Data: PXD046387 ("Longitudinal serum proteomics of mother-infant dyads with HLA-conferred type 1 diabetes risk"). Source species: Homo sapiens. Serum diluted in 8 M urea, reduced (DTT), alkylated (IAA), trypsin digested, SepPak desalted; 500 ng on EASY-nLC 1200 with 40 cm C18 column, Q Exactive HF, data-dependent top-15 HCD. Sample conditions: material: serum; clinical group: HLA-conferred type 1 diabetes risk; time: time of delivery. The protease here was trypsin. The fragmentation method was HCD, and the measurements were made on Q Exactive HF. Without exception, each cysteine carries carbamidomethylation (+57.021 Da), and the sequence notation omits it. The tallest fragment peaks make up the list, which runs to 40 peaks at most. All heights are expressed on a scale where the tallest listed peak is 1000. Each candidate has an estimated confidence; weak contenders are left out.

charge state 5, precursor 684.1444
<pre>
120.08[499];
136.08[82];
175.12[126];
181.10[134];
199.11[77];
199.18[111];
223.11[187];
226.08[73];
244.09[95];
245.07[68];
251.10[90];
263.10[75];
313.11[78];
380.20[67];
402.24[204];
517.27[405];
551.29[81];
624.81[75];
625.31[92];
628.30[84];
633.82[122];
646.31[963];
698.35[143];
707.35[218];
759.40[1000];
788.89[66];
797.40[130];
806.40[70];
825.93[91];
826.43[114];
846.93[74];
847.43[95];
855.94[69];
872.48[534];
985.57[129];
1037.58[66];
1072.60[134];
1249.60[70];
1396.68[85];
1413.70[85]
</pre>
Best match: QKDVDKEFYLFPTVFDENESLLLEDNIR - 0.90
Modified residues: none | Mass error: +1.0 ppm | Matched intensity: 87% | Cleavages seen: 12 of 27 | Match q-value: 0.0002 | Protein: Ceruloplasmin (CP, P00450) | Species: Homo sapiens | Precursor neutral mass: 3415.686 Da | Order taken from the database: Q1-L10, P12-T13, F15-E19, N26-I27
Assigned peaks: y6 = 759.40, y5 = 646.31, y7 = 872.48, b2-H2O++ = 120.08, y4 = 517.27, b11++ = 707.35, y3 = 402.24, b11-H2O++ = 698.35, internal-PT-H2O = 181.10, y9 = 1072.60, b13-H2O++ = 797.40, y8 = 985.57, y1 = 175.12, b10++ = 633.82, b14-NH3++ = 847.43, internal-EN = 244.09, b10-H2O++ 13C = 625.31, b11 = 1413.70, b11-NH3 = 1396.68, y5-H2O = 628.30, Imm-Y = 136.08, internal-PT = 199.11, internal-FD = 263.10, b10-H2O++ = 624.81, b14-H2O++ = 846.93, internal-EN-H2O = 226.08, b13++ = 806.40, b10-NH3 = 1249.60, b14++ = 855.94, internal-DE = 245.07, y6++ = 380.20